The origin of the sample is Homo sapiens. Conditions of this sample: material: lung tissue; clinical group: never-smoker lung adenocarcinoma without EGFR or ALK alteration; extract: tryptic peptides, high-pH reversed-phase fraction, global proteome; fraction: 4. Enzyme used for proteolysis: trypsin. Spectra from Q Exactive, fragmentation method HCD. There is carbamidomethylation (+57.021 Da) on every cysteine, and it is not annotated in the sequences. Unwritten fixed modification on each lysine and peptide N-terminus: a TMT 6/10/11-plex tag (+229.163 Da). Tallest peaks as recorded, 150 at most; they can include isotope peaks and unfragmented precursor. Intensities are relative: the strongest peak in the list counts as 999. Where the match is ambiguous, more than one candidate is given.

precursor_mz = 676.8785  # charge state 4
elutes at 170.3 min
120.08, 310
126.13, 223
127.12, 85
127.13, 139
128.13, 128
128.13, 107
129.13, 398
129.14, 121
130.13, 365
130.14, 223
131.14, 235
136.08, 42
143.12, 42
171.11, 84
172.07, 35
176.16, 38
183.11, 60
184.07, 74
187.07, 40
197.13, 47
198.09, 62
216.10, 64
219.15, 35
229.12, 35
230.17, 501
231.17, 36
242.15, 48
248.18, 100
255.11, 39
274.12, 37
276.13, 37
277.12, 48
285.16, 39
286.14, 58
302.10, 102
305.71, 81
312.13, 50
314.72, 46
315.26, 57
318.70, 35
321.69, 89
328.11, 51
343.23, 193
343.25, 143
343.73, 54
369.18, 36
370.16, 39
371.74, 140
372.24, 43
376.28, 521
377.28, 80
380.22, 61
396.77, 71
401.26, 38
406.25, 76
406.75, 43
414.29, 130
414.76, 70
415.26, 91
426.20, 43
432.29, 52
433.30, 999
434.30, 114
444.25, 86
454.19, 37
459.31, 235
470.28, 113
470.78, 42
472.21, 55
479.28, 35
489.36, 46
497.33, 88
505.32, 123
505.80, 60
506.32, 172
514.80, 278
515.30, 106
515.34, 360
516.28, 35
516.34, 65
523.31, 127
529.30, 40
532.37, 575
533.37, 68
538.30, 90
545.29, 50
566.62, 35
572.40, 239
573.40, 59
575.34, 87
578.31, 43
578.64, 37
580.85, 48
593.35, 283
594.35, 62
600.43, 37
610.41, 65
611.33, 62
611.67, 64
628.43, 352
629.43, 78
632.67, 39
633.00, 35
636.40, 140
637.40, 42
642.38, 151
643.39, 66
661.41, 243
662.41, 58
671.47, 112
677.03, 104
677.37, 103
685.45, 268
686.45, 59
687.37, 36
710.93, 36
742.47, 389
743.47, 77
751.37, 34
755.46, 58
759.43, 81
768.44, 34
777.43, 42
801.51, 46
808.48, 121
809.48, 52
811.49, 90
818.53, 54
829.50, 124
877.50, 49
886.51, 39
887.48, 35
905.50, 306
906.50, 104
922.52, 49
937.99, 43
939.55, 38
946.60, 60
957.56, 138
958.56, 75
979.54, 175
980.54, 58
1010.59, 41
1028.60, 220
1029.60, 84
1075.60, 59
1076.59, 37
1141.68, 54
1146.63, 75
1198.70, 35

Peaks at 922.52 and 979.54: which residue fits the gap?
Gap of 57.02 observed, consistent with residue mass 57.02 for glycine (G).

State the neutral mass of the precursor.
Taking the proton mass 1.00728 off the m/z and then multiplying by 4 gives 2703.485 Da.

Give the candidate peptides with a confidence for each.
LATLGGSQALGLDGEIGNFEVGK
Match probability: 99%
Competing matches: none

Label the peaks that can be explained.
[(120.08, "immonium F"), (126.13, "reporter ion"), (127.12, "reporter ion"), (127.13, "reporter ion"), (128.13, "reporter ion"), (128.13, "reporter ion"), (129.13, "reporter ion"), (129.14, "reporter ion"), (130.13, "reporter ion"), (130.14, "reporter ion"), (131.14, "reporter ion"), (143.12, "internal LG-CO"), (171.11, "internal LG"), (172.07, "internal GN"), (187.07, "internal GE"), (198.09, "internal SQ-H2O"), (216.10, "internal SQ"), (229.12, "internal LD"), (230.17, "whole tag"), (231.17, "whole tag 13C"), (242.15, "internal ALG"), (277.12, "internal FE"), (285.16, "internal IGN"), (286.14, "internal GLD"), (302.10, "internal DGE"), (315.26, "a1"), (343.25, "b1"), (376.28, "y1"), (377.28, "y1 13C"), (414.29, "b2"), (433.30, "y2"), (434.30, "y2 13C"), (497.33, "b3-H2O"), (515.34, "b3"), (516.34, "b3 13C"), (532.37, "y3"), (533.37, "y3 13C"), (538.30, "y8-NH3²⁺"), (600.43, "a4"), (610.41, "b4-H2O"), (611.33, "y9²⁺"), (628.43, "b4"), (629.43, "b4 13C"), (643.39, "y4-H2O"), (661.41, "y4"), (662.41, "y4 13C"), (685.45, "b5"), (686.45, "b5 13C"), (742.47, "b6"), (743.47, "b6 13C"), (801.51, "a7"), (808.48, "y5"), (809.48, "y5 13C"), (811.49, "b7-H2O"), (829.50, "b7"), (905.50, "y6-NH3"), (906.50, "y6-NH3 13C"), (922.52, "y6"), (939.55, "b8-H2O"), (957.56, "b8"), (958.56, "b8 13C"), (979.54, "y7"), (980.54, "y7 13C"), (1010.59, "b9-H2O"), (1028.60, "b9"), (1029.60, "b9 13C"), (1075.60, "y8-NH3"), (1141.68, "b10"), (1198.70, "b11")]

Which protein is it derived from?
Guanine deaminase (GDA, Q9Y2T3), residues 371 to 393.